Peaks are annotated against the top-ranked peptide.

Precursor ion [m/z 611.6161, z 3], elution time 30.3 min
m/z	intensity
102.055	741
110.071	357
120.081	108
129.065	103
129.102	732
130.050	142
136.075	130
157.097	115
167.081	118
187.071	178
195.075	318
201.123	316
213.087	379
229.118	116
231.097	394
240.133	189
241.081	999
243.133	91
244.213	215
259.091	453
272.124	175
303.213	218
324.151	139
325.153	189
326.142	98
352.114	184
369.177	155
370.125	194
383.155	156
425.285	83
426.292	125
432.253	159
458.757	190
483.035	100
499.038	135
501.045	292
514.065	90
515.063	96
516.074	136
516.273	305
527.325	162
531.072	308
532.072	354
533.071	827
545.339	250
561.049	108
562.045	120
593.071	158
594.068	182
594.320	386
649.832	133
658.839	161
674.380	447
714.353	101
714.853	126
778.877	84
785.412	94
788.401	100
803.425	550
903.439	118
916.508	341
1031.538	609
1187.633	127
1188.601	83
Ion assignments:
y_2: 303.21
y_3: 432.25
y_4: 545.34
y_5: 674.38
y_6: 803.43
y_7: 916.51
y_7++: 458.76
y_8: 1031.54
y_8++: 516.27
y_10: 1187.63
y_10++: 594.32
y_11++: 658.84
b_2: 259.09
y_1-H2O: 129.10
y_4-H2O: 527.33
y_6-H2O: 785.41
y_11-H2O++: 649.83
y_12-H2O++: 714.35
y_12-NH3++: 714.85
y_13-H2O++: 778.88
b_2-H2O: 241.08
b_3-H2O: 370.13
a_1: 102.06
a_2: 231.10
internal GV: 157.10
internal EG: 187.07
internal DL-CO: 201.12
internal DL: 229.12
internal LE: 243.13
internal GVD: 272.12
Suggested sequence: EEEEEGVDLEELERK
Match confidence: near certain
Not ruled out: none
Modifications: none
Chemical formula: C75H121N19O34
Theoretical neutral mass: 1831.8323 Da
Mass error: -3.2 ppm
Intensity explained: 58%
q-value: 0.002
Measured neutral mass: 1831.826 Da

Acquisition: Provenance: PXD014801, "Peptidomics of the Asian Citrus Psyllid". The specimen is from Diaphorina citri. The peptides were not produced by a protease digestion step. Recorded on Orbitrap Fusion Lumos.